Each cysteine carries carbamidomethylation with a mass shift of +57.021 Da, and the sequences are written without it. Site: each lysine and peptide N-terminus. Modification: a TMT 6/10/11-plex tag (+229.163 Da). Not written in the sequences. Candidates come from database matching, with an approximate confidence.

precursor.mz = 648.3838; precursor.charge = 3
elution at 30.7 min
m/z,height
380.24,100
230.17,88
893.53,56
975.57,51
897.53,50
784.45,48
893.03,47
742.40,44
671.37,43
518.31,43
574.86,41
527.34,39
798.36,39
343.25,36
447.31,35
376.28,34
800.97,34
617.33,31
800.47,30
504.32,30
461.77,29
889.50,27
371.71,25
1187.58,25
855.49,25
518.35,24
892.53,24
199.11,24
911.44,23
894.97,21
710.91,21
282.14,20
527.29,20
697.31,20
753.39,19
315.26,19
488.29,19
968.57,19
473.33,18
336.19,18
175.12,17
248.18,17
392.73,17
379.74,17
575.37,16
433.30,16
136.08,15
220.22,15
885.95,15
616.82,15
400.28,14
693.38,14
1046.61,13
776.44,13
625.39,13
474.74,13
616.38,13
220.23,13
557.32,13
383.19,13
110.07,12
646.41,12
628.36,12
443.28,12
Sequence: AAGQNIIPTTTGAAKA [0.90]
Mods: only the fixed ones | Formula: C79[13C]8H149N21[15N]2O26 | Calculated mass: 1942.1253 Da | Precursor mass error: +2.2 ppm | Share of listed intensity explained: 19% | Bonds covered: 7 of 15 | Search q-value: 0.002 | Protein match: Glyceraldehyde-3-phosphate dehydrogenase (gap, A0A6P1ZJK8) | Species: Oceanidesulfovibrio marinus | Measured neutral mass: 1942.130 Da
Ion assignments: 230.17: whole tag, 897.53: b7, 784.45: b6, 671.37: b5, 447.31: y2, 518.35: y3, 1046.61: y9, 557.32: b4, 646.41: y5

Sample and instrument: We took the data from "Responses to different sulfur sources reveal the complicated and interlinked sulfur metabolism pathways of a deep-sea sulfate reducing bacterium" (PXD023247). Organism of origin: Oceanidesulfovibrio marinus. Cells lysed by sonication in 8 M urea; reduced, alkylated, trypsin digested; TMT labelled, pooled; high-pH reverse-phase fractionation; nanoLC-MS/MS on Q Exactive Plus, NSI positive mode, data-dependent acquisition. Sample conditions: run type: fraction series; strain: CS1; material: cells. For digestion, trypsin was used. Spectra were acquired by HCD fragmentation; the instrument was Q Exactive Plus.